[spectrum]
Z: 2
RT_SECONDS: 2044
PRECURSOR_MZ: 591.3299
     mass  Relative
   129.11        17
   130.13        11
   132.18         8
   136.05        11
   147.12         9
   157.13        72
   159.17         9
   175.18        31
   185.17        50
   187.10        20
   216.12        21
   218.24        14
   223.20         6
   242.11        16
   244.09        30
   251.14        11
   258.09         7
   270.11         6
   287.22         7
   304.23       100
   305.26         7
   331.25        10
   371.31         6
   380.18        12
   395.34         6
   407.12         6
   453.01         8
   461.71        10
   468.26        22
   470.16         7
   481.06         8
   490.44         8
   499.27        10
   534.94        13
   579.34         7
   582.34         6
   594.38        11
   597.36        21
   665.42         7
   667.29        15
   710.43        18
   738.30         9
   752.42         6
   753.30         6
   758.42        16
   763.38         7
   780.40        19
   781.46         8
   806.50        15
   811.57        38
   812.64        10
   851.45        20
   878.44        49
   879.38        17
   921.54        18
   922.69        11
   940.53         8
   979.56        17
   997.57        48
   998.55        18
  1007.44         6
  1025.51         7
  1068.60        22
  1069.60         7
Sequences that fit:
1. LAGETLEHLAK (0.99)
Precursor error: +0.1 ppm
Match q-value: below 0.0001
Observed mass: 1180.645 Da
Order not shown by the fragments: none
What each peak is: 129.11: y(1)-H2O | 147.12: y(1) | 157.13: a(2) | 185.17: b(2) | 218.24: y(2) | 242.11: b(3) | 331.25: y(3) | 371.31: b(4) | 468.26: y(4) | 490.44: y(9)-H2O(2+) | 499.27: y(9)(2+) | 534.94: y(10)(2+) | 579.34: y(5)-H2O | 582.34: parent-H2O(2+) | 597.36: y(5) | 710.43: y(6) | 811.57: y(7) | 812.64: y(7)+i | 851.45: b(8) | 940.53: y(8) | 979.56: y(9)-H2O | 997.57: y(9) | 998.55: y(9)+i | 1068.60: y(10) | 1069.60: y(10)+i

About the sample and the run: The sample material stems from Mycolicibacterium smegmatis. The sample: material: whole cells; medium: Middlebrook 7H9; time: mid-exponential phase (OD600 0.8); genotype: wild type. The digestion used trypsin. The instrument was Orbitrap Fusion. Expect fragment mass errors of up to 0.5 m/z.